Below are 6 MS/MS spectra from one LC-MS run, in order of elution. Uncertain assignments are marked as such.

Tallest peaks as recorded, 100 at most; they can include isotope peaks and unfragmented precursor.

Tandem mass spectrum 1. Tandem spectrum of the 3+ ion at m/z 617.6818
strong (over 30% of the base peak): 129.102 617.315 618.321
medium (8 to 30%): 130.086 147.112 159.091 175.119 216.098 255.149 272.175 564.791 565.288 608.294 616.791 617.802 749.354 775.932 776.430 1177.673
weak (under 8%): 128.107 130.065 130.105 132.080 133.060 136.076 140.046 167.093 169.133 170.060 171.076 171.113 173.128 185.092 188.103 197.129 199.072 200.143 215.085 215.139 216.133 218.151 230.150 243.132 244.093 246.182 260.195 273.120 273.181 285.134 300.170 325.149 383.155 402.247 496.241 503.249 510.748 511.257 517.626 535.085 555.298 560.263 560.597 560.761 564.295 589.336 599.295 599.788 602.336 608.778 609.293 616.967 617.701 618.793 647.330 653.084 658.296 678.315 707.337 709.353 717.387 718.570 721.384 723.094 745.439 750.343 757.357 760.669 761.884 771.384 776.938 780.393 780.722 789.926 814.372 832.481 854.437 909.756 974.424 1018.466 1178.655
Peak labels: 147.112 y1+, 246.182 y2+, 717.387 y6+, 854.437 y7+, 1177.673 y10+, 589.336 y10++, 775.932 y14++, 517.626 y14+++, 832.481 y15++, 300.170 b2+, 129.102 y1-H2O+, 130.086 y1-NH3+, 272.175 a2+, 159.091 immonium W, 130.105 y1-H2O+ M+1, 273.181 a2+ M+1, 776.430 y14++ M+1, 776.938 y14++ M+2
Putative peptide: WLSGTKPILHNQTQVK at M+1 (probable)
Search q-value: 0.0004; Protein match: UBC core domain-containing protein (NEMVEDRAFT_v1g198482, A7RKM3); Observed mass: 1850.024 Da (M+1 peak); Order taken from the database: S3-K6, P7-L9, N11-Q14

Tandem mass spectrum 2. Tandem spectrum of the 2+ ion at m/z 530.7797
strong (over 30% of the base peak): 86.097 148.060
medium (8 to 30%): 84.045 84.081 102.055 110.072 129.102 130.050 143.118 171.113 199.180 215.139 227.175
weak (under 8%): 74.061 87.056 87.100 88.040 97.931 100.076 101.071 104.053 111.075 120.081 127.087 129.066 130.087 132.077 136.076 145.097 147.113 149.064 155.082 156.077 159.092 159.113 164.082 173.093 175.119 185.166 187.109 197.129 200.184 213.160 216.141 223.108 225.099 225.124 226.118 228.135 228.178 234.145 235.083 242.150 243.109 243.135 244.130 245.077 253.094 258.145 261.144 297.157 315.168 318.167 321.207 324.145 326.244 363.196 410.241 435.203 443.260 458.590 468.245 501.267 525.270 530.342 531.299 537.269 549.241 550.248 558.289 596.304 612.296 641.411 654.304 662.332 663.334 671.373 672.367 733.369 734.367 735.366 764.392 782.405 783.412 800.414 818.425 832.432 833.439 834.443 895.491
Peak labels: 148.060 y1+, 261.144 y2+, 318.167 y3+, 818.425 y8+, 243.135 b2+, 800.414 b8+, 130.050 y1-H2O+, 225.124 b2-H2O+, 468.245 b4-H2O+, 363.196 b7-H2O++, 782.405 b8-H2O+, 895.491 b9-H2O+, 102.055 a1+, 215.139 a2+, 101.071 internal AG-CO, 129.066 internal AG, 143.118 internal VA-CO, 159.113 internal SV-CO, 171.113 internal VA, 187.109 internal SV, 228.135 internal VAG, 242.150 internal AGL, 244.130 internal DK, 258.145 internal SVA, 315.168 internal SVAG, 84.045 immonium E-H2O, 84.081 immonium K-NH3, 86.097 immonium L/I, 88.040 immonium D, 87.100 immonium L/I M+1, 149.064 y1+ M+1, 216.141 a2+ M+1, 783.412 b8-H2O+ M+1
Putative peptide: ELDKSVAGLE (secure)
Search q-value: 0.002; Protein match: Uncharacterized protein (NEMVEDRAFT_v1g248130, A7SYQ0); Observed mass: 1059.545 Da; Order taken from the database: E1-L2, D3-A7

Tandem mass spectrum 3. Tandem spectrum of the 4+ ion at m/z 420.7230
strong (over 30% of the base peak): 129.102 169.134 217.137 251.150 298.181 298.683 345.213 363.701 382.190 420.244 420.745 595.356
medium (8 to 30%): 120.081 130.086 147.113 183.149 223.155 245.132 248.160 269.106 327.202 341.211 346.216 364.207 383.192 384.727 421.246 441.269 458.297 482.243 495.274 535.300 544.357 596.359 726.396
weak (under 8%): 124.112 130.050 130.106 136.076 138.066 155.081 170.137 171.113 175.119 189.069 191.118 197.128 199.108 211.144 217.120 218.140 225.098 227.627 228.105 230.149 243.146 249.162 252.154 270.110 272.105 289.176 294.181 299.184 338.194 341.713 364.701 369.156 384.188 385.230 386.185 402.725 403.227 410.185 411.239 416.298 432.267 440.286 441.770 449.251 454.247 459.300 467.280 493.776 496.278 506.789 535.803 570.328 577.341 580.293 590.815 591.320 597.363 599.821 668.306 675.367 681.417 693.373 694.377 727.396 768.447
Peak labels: 175.119 y1+, 416.298 y3+, 544.357 y4+, 681.417 y5+, 341.211 y5++, 768.447 y6+, 384.727 y6++, 441.269 y7++, 506.789 y8++, 338.194 y8+++, 535.300 y9++, 599.821 y10++, 272.105 b2+, 369.156 b3+, 482.243 b4+, 668.306 b6+, 432.267 y7-H2O++, 590.815 y10-H2O++, 454.247 a4+, 341.713 y5++ M+1, 385.230 y6++ M+1, 441.770 y7++ M+1, 535.803 y9++ M+1, 591.320 y10-H2O++ M+1
Putative peptide: C[+39.9949]KPIEGMLSHQLKR (uncertain)
Observed mass: 1678.863 Da

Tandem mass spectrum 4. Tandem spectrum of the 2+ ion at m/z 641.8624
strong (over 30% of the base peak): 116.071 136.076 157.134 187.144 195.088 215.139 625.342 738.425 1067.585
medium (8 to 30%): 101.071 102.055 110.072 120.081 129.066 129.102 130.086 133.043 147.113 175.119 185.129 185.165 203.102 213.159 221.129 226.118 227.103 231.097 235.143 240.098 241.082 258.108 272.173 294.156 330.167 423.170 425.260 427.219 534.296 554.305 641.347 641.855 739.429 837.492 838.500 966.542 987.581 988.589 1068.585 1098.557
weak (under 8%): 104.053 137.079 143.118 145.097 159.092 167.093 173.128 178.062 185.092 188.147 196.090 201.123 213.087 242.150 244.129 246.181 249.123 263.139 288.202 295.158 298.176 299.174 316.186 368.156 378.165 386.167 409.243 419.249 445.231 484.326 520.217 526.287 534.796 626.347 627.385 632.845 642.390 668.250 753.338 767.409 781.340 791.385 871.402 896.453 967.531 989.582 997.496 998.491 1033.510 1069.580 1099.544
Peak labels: 175.119 y1+, 288.202 y2+, 425.260 y3+, 554.305 y4+, 625.342 y5+, 738.425 y6+, 837.492 y7+, 419.249 y7++, 966.542 y8+, 1067.585 y9+, 534.296 y9++, 215.139 b2+, 316.186 b3+, 445.231 b4+, 298.176 b3-H2O+, 427.219 b4-H2O+, 526.287 b5-H2O+, 187.144 a2+, 632.845 prec-NH3++, 330.167 internal TEV, 102.055 immonium E, 110.072 immonium H, 188.147 a2+ M+1, 534.796 y9++ M+1, 626.347 y5+ M+1, 739.429 y6+ M+1, 838.500 y7+ M+1, 1068.585 y9+ M+1, 1069.580 y9+ M+2
Putative peptide: TITEVIAEHIR at M+1 (secure)
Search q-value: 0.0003; Protein match: Adenine phosphoribosyltransferase (NEMVEDRAFT_v1g193324, A7STC7); Observed mass: 1281.710 Da (M+1 peak); Order taken from the database: T1-I2

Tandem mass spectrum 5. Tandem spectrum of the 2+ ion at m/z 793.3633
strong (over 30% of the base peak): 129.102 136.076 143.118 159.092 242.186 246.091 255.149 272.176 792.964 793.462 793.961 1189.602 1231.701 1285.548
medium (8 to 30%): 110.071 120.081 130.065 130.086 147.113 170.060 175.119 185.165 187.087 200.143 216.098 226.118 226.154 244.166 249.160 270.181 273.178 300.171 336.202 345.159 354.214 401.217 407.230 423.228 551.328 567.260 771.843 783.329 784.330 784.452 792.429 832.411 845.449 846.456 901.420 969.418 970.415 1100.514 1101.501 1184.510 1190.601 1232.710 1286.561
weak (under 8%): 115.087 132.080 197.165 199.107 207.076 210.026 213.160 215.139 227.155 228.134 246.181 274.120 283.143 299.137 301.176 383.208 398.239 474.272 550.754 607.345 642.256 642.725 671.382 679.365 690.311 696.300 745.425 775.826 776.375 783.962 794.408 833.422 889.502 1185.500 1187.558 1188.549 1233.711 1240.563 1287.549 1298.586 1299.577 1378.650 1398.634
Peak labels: 147.113 y1+, 244.166 y2+, 407.230 y3+, 567.260 y4+, 696.300 y5+, 783.329 y6+, 969.418 y7+, 1184.510 y9+, 1285.548 y10+, 1398.634 y11+, 300.171 b2+, 401.217 b3+, 129.102 y1-H2O+, 130.086 y1-NH3+, 226.154 y2-H2O+, 383.208 b3-H2O+, 272.176 a2+, 136.076 immonium Y, 159.092 immonium W, 227.155 y2-H2O+ M+1, 273.178 a2+ M+1, 301.176 b2+ M+1, 784.330 y6+ M+1, 970.415 y7+ M+1, 1286.561 y10+ M+1
Putative peptide: WLTSQWSEC[+57.0215]YPK at M+1 (secure)
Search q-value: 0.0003; Protein match: PLAC domain-containing protein (NEMVEDRAFT_v1g99266, A7RZX8); Observed mass: 1584.712 Da (M+1 peak); Order taken from the database: S4-Q5

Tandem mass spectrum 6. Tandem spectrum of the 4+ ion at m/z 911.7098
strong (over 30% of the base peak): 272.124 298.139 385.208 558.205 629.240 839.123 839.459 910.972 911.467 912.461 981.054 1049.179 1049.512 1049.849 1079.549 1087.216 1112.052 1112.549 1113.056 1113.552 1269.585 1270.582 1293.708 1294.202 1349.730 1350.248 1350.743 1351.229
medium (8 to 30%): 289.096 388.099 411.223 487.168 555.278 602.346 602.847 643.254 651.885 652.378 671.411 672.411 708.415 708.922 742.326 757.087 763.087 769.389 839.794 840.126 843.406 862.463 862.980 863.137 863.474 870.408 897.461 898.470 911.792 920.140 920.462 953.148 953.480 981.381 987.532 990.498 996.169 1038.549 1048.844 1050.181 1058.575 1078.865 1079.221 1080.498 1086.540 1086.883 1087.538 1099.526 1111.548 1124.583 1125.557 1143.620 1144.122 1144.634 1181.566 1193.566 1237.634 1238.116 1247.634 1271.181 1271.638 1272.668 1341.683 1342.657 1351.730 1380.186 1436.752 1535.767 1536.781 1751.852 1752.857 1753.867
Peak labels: 1269.585 y10+, 1112.052 y20++, 1048.844 y28+++, 1086.540 y29+++, 272.124 b3+, 385.208 b4+, 990.498 y17-H2O++, 1049.179 y28+++ M+1, 1049.512 y28+++ M+2, 1049.849 y28+++ M+3, 1086.883 y29+++ M+1, 1087.216 y29+++ M+2, 1112.549 y20++ M+1, 1113.056 y20++ M+2, 1113.552 y20++ M+3, 1270.582 y10+ M+1
Putative peptide: DGVLLC[+57.0215]QVANVLHPGAVVDVGMKPQMSQFMC[+57.0215]LK at M+2 (uncertain); or DGVLLC[+57.0215]QVAN[+0.9840]VLHPGAVVDVGMKPQMSQFMC[+57.0215]LK at M+1 (outside chance)
Observed mass: 3642.810 Da (M+2 peak)

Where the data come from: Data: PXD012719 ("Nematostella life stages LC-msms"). Species: Nematostella vectensis. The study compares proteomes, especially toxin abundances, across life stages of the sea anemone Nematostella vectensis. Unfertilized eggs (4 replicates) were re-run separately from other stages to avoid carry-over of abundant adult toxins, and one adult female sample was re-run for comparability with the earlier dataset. Peptides were generated by digestion with trypsin. Fragment spectra were generated by HCD and measured on Q Exactive.